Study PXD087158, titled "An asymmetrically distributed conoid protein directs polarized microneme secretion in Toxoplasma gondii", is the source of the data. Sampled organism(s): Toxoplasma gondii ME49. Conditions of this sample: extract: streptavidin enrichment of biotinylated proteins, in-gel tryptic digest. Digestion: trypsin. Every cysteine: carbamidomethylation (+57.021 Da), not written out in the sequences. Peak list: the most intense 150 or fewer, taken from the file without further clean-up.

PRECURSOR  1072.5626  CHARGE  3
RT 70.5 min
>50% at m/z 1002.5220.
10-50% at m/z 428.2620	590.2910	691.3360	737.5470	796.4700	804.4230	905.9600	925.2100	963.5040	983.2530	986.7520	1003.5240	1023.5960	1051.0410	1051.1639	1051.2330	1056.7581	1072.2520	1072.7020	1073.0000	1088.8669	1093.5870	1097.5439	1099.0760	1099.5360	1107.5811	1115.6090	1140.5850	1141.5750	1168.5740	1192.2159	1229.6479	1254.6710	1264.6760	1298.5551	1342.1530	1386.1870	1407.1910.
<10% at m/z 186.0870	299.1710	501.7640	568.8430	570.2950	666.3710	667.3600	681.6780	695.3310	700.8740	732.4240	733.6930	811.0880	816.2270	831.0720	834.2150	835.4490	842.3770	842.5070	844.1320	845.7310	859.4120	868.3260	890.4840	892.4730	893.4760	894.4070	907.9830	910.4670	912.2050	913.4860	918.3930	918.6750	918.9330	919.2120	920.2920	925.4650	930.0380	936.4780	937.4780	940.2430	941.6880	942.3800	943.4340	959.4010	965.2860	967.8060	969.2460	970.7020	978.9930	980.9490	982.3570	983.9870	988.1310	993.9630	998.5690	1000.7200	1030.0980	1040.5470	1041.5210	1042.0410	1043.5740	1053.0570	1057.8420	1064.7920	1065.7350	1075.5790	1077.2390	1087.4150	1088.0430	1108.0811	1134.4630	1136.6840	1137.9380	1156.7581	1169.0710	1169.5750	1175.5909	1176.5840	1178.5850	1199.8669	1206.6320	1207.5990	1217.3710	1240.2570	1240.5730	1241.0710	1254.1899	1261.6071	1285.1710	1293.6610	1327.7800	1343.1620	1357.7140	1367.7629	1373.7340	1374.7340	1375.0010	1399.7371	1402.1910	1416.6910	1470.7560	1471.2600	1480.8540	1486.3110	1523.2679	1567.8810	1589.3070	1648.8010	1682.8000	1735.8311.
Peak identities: 428.2620 is b4 | 501.7640 is y9(2+) | 568.8430 is b12(2+) | 590.2910 is y5 | 691.3360 is y6 | 796.4700 is b8 | 804.4230 is y7 | 859.4120 is y16-H2O(2+) | 893.4760 is b10-NH3 | 1002.5220 is y9 | 1003.5240 is y9+i | 1023.5960 is b11 | 1042.0410 is b22-H2O(2+) | 1051.0410 is b22(2+) | 1051.2330 is precursor-CH4SO(3+) | 1088.0430 is y21-H2O(2+) | 1099.0760 is b23-NH3(2+) | 1107.5811 is b23(2+) | 1108.0811 is b23(2+)+i | 1115.6090 is y10 | 1136.6840 is b12 | 1206.6320 is b25(2+) | 1229.6479 is y11 | 1254.6710 is b26-NH3(2+) | 1357.7140 is y12 | 1367.7629 is b15 | 1386.1870 is y28-NH3(2+) | 1470.7560 is b30(2+) | 1471.2600 is b30(2+)+i | 1480.8540 is b16 | 1567.8810 is b17 | 1648.8010 is y15 | 1735.8311 is y16
ID: TRGLGPLTGGILGSSLSGSM(ox)QNLPTLTGEQTR (confidence 90%)
Mods: oxidation on M20
Bonds covered: 15 of 31
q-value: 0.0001
Protein match: Transmembrane protein (TGME49_311230, A0A125YPQ0)
Taxon: Toxoplasma gondii
Observed mass: 3214.666 Da